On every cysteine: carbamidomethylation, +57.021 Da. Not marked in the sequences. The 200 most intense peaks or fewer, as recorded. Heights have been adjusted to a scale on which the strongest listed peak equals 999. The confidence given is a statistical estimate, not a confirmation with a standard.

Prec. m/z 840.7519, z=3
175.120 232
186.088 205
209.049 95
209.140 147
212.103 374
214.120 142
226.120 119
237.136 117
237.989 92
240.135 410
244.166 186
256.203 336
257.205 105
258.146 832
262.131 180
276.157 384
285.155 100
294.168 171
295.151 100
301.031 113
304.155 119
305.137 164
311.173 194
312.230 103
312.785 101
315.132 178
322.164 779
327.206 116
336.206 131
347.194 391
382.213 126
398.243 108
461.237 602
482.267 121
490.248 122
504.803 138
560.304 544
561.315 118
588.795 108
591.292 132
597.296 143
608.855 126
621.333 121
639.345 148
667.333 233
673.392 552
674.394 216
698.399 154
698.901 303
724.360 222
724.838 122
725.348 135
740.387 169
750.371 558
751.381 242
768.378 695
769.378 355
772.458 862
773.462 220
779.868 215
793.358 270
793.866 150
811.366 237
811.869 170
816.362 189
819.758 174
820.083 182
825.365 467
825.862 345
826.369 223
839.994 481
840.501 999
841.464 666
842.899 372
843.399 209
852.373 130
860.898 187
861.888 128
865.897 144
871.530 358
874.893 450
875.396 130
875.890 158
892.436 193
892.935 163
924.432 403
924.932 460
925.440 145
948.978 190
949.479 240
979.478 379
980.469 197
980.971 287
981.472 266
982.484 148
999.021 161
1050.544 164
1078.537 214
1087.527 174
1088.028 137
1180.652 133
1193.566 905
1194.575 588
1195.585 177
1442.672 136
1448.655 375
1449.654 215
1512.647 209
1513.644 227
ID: [Formyl]-HRPTFTPNVDM[Oxidation]GDHVVIVNAEK
Probability correct: 0.45
Interpreted peaks: int NA (186.088), int HV-CO (209.140), int PN (212.103), int NV (214.120), int HV (237.136), y2-H2O (258.146), y2 (276.157), int VNA (285.155), a2 (294.168), b2-H2O (304.155), b2-NH3 (305.137), int PNV (311.173), int VVI (312.230), int NAE (315.132), b2 (322.164), int IVN (327.206), int HVV (336.206), y3 (347.194), int IVNA (398.243), y4 (461.237), b8++ (490.248), y9++ (504.803), y5 (560.304), b10++ (597.296), b5 (667.333), y6 (673.392), y6 isotope (674.394), a6 (740.387), b6-H2O (750.371), b6-H2O isotope (751.381), b6 (768.378), b6 isotope (769.378), y7 (772.458), y7 isotope (773.462), b14-H2O++ (816.362), b14++ (825.365), b14++ isotope (825.862), b14++ 2nd isotope (826.369), b15-H2O++ (865.897), y8 (871.530), b15++ (874.893), b15++ isotope (875.396), b15++ 2nd isotope (875.890), b16++ (924.432), b16++ isotope (924.932), b16++ 2nd isotope (925.440), b8 (979.478), b17++ (980.971), b17++ isotope (981.472), a9 (1050.544), b9 (1078.537), b19++ (1087.527), b19++ isotope (1088.028), y11 (1180.652), b10 (1193.566), b10 isotope (1194.575), b10 2nd isotope (1195.585), y13 (1442.672), b13-CH4SO (1448.655), b13-CH4SO isotope (1449.654), b13 (1512.647), b13 isotope (1513.644)

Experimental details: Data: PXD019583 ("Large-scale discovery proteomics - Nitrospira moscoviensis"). Source species: Nitrospira moscoviensis. Experimental condition: strain: M-1; genome: NZ_CP011801.1; material: cells; medium: NOB mineral salts medium with nitrite; setting: membrane bioreactor, steady state; extract: membrane protein fraction (DDM solubilised). The digestion used trypsin. Instrument | Q Exactive.